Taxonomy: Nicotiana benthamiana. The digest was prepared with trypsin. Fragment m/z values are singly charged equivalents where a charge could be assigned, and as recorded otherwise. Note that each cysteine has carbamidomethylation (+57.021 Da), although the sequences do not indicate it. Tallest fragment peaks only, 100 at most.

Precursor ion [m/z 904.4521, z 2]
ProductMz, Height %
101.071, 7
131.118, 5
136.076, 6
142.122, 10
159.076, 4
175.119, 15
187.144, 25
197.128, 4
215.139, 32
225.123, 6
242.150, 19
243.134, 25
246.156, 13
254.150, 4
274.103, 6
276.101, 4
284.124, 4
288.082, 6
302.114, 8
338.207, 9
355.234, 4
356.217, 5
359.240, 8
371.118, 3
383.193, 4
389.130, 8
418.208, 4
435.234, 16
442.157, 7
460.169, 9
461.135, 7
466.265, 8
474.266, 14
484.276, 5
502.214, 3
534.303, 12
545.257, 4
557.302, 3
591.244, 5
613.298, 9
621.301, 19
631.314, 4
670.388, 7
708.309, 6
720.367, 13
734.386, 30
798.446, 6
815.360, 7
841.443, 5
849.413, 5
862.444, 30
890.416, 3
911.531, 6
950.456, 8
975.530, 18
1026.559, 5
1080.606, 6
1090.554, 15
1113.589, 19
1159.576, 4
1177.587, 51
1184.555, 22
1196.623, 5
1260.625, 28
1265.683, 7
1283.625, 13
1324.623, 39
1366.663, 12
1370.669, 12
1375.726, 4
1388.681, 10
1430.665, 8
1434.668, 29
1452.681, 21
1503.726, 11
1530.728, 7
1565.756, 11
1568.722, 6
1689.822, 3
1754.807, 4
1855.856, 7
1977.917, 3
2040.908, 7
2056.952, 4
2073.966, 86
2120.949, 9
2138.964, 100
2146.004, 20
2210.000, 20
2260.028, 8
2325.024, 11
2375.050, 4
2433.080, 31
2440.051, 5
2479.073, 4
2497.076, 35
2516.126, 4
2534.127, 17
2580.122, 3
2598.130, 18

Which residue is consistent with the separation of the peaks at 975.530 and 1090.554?
Spacing 115.024 -> aspartate (D), residue mass 115.027.

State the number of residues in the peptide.
15 amino acid residues.

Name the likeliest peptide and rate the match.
{"ELLQM(+15.99)SDLQLM(+15.99)DIAR": 0.99}

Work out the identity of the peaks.
| m/z | ion |
|---|---|
| 101.07 | imm(Q) |
| 175.12 | y(1) |
| 215.14 | a(2) |
| 225.12 | b(2)-H2O |
| 243.13 | b(2) |
| 246.16 | y(2) |
| 338.21 | b(3)-H2O |
| 355.23 | int LLQ |
| 356.22 | b(3) |
| 359.24 | y(3) |
| 466.27 | b(4)-H2O |
| 474.27 | y(4) |
| 484.28 | b(4) |
| 557.30 | y(5)-CH4SO |
| 613.30 | b(5)-H2O |
| 621.30 | y(5) |
| 631.31 | b(5) |
| 670.39 | y(6)-CH4SO |
| 734.39 | y(6) |
| 798.45 | y(7)-CH4SO |
| 815.36 | b(7)-H2O |
| 862.44 | y(7) |
| 911.53 | y(8)-CH4SO |
| 975.53 | y(8) |
| 1026.56 | y(9)-CH4SO |
| 1090.55 | y(9) |
| 1113.59 | y(10)-CH4SO |
| 1159.58 | y(10)-H2O |
| 1177.59 | y(10) |
| 1260.63 | y(11)-CH4SO |
| 1324.62 | y(11) |
| 1388.68 | y(12)-CH4SO |
| 1434.67 | y(12)-H2O |
| 1452.68 | y(12) |
| 1565.76 | y(13) |